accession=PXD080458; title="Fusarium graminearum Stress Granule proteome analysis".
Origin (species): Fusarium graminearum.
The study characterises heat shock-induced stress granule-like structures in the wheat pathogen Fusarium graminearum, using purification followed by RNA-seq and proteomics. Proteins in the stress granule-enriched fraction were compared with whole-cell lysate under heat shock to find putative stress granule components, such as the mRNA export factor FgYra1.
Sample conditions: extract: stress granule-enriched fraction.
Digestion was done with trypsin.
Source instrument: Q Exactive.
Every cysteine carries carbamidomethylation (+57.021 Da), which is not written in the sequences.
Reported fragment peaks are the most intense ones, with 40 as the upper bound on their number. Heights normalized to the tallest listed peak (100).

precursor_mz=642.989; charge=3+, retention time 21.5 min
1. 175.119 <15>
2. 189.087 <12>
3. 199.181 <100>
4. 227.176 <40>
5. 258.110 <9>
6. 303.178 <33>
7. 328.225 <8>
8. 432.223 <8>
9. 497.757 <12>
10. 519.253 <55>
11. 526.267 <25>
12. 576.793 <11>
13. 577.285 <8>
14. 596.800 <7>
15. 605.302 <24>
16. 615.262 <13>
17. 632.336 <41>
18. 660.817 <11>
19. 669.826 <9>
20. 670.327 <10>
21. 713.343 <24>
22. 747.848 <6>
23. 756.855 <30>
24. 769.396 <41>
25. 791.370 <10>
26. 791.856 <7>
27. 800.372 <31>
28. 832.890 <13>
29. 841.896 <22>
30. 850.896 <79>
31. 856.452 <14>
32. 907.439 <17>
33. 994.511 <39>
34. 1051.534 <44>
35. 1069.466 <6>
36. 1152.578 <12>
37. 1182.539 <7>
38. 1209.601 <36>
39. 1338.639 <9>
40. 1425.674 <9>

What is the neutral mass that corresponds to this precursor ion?
Take the m/z, subtract 1.00728, multiply what remains by 3, and you get 1925.945 Da.

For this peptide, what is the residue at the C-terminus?
R, arginine.

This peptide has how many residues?
18 residues long.

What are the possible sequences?
IITSSSEGTGPQHISEQR (0.99)

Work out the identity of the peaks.
175.119 is y1; 189.087 is int(TS); 199.181 is a2; 227.176 is b2; 258.110 is int(EQ); 303.178 is y2; 328.225 is b3; 432.223 is y3; 497.757 is y8++; 519.253 is y4; 526.267 is y9++; 576.793 is y10++; 605.302 is y11++; 632.336 is y5; 660.817 is y12-H2O++; 669.826 is y12++; 670.327 is y12++ iso1; 713.343 is y13++; 747.848 is y14-H2O++; 756.855 is y14++; 769.396 is y6; 791.370 is y15-H2O++; 791.856 is y15-NH3++; 800.372 is y15++; 841.896 is y16-H2O++; 850.896 is y16++; 907.439 is y17++; 994.511 is y8; 1051.534 is y9; 1152.578 is y10; 1209.601 is y11; 1338.639 is y12; 1425.674 is y13

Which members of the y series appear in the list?
y1, y2, y3, y4, y5, y6, y8, y9, y10, y11, y12, y13, y14, y15, y16 and y17.

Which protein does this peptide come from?
Nudix hydrolase domain-containing protein (MDCFG202_LOCUS496381, A0A9N8RNF3, Gibberella zeae), residues 388 to 405; the same sequence is also encoded elsewhere (other genes: 1).